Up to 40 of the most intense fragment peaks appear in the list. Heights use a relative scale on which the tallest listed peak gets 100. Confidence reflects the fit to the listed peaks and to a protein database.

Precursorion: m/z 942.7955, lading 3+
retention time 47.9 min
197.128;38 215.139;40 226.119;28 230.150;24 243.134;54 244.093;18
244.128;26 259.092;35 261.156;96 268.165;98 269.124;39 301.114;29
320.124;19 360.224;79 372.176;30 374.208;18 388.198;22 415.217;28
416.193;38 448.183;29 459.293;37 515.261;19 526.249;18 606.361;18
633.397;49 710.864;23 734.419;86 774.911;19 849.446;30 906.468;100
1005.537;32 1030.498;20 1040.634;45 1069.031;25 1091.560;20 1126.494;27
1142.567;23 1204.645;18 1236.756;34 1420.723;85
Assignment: ATIEEFGDQWTKPGNFVGN(deam)GAFVVNK [very likely]
Chemical formula: C129H188N32O40 | Theoretical neutral mass: 2825.3661 Da | Mass error: -0.5 ppm | Explained intensity: 78% | Backbone bonds with an ion: 11 of 25 | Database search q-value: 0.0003 | Precursor neutral mass: 2825.365 Da | Order not shown by the fragments: A1-E4, E5-T11, P13-F16, G20-A21, N25-K26
Fragment matches:
197.128;38 [int TI-18] 215.139;40 [int TI] 226.119;28 [?] 230.150;24 [y4(2+)] 243.134;54 [int IE] 244.093;18 [int DQ]
244.128;26 [y2-17] 259.092;35 [int EE] 261.156;96 [y2] 268.165;98 [b3-18] 269.124;39 [int PGN] 301.114;29 [int GDQ]
320.124;19 [int FGD] 360.224;79 [y3] 372.176;30 [int IEE] 374.208;18 [?] 388.198;22 [?] 415.217;28 [b4]
416.193;38 [int QWT] 448.183;29 [int FGDQ] 459.293;37 [y4] 515.261;19 [int PGNFV] 526.249;18 [b5-18] 606.361;18 [y5]
633.397;49 [?] 710.864;23 [y14(2+)] 734.419;86 [y7] 774.911;19 [y15(2+)] 849.446;30 [y8] 906.468;100 [y9]
1005.537;32 [y10] 1030.498;20 [?] 1040.634;45 [?] 1069.031;25 [?] 1091.560;20 [?] 1126.494;27 [?]
1142.567;23 [?] 1204.645;18 [?] 1236.756;34 [?] 1420.723;85 [y14]

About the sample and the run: Material from Aliivibrio salmonicida LFI1238 was analysed. Experimental condition: strain: LFI1238; medium: minimal medium with 1% beta-chitin as sole carbon source; time: mid-exponential phase. The peptides result from digestion with trypsin. The fragmentation method was HCD, and the measurements were made on Q Exactive.